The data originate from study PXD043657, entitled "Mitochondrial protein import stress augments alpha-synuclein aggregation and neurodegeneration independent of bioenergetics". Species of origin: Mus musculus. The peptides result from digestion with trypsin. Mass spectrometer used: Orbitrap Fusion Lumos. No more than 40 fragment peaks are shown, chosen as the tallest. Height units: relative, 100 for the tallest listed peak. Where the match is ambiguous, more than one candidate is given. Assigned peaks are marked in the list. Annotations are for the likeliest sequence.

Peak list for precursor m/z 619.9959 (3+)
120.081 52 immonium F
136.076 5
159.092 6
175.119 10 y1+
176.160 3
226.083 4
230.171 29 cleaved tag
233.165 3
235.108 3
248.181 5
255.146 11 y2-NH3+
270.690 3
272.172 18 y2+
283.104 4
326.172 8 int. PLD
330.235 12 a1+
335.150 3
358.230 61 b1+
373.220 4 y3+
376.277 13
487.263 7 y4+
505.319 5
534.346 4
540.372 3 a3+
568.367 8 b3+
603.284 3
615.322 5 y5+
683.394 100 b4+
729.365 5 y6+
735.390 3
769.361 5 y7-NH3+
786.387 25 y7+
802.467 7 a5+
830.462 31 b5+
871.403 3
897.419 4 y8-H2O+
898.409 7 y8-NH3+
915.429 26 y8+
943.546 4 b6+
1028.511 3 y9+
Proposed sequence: (tmt)-QPLDFIEGNQNTPR (secure)
Mods: a TMT 6/10/11-plex tag on the N-terminus; Molecular formula: C78[13C]4H129N22[15N]O26; Share of listed intensity explained: 87%; Bonds covered: 12 of 13; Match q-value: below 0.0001; Protein match: Inactive phospholipase C-like protein 1 (Plcl1, Q3USB7); Organism: Mus musculus; Measured neutral mass: 1856.966 Da